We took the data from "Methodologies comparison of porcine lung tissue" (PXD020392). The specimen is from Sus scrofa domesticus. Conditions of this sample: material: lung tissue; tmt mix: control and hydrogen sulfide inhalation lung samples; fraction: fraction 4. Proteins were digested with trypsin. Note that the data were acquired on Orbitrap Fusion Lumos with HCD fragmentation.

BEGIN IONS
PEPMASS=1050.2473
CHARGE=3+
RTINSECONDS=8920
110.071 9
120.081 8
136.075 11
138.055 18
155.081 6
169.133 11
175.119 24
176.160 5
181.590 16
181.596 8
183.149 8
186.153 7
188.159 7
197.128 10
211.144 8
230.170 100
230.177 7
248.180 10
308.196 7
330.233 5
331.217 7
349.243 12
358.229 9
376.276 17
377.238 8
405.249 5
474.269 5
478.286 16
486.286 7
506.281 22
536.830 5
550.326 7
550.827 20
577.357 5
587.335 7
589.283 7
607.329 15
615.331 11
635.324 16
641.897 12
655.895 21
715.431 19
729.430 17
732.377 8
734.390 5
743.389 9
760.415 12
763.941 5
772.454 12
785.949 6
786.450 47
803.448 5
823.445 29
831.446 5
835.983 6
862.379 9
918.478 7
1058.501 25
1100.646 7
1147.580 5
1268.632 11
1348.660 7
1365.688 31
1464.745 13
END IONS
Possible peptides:
1) [TMT6plex]-QQEQK[TMT6plex]PLFNVIPPIPVGSENWNR (very high, 99%)
Modified residues: a TMT 6/10/11-plex tag on the N-terminus and a TMT 6/10/11-plex tag on K5 | Matched intensity: 49% | Bonds covered: 15 of 22 | Observed mass: 3147.720 Da | Residues the ladder does not order: P6-L7, P13-I14, P15-V16, G17-E19, N20-N22
Ion assignments: y1 at 175.119, y4 at 589.283, y7 at 862.379, y9 at 1058.501, y11 at 1268.632, y12 at 1365.688, b1 at 358.229, b2 at 486.286, b3 at 615.331, b4 at 743.389, b5 at 1100.646, b5 2+ at 550.827, b7 2+ at 655.895, b8 2+ at 729.430, b9 2+ at 786.450, b10 2+ at 835.983, y12-NH3 at 1348.660, a1 at 330.233, a3 at 587.335, internal IPP at 308.196, internal PPIP at 405.249, internal LFNV at 474.269, imm F at 120.081, cleaved tag at 230.170
Likely co-fragmented peptide: [TMT6plex]-FEEPVSTQEPGSFLFR [z=2] - b2 at 506.281, b3 at 635.324, b4 at 732.377, y7 at 823.445, b5 at 831.446, b6 at 918.478, b8 at 1147.580, y13 at 1464.745